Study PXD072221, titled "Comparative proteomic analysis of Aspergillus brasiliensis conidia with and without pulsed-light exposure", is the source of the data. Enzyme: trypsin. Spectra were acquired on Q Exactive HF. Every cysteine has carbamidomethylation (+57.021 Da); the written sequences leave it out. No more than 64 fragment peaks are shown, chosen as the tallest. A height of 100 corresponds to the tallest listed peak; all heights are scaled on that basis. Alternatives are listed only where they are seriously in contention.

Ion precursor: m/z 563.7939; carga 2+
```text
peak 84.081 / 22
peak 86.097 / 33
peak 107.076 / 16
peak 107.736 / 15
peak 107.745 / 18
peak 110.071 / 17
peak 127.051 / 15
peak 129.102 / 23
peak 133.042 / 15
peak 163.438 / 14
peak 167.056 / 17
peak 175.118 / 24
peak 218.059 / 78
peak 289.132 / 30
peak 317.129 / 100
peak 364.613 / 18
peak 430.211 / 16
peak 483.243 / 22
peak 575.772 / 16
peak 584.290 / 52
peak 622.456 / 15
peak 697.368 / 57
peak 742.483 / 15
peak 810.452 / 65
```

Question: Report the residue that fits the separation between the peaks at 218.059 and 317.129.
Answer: The spacing of 99.070 matches valine (V), whose residue mass is 99.068.

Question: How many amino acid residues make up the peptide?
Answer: 10 residues.

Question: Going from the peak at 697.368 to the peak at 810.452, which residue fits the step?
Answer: The spacing comes out at 113.084. That corresponds to leucine or isoleucine (L/I), residue mass 113.084.

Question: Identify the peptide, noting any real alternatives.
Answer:
1. CGVIITGHNR: almost certain, 99%

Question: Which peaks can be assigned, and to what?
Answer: 175.118 -> y1; 483.243 -> y4; 584.290 -> y5; 697.368 -> y6; 810.452 -> y7; 218.059 -> b2; 317.129 -> b3; 430.211 -> b4; 133.042 -> a1; 289.132 -> a3; 86.097 -> Imm-L/I; 110.071 -> Imm-H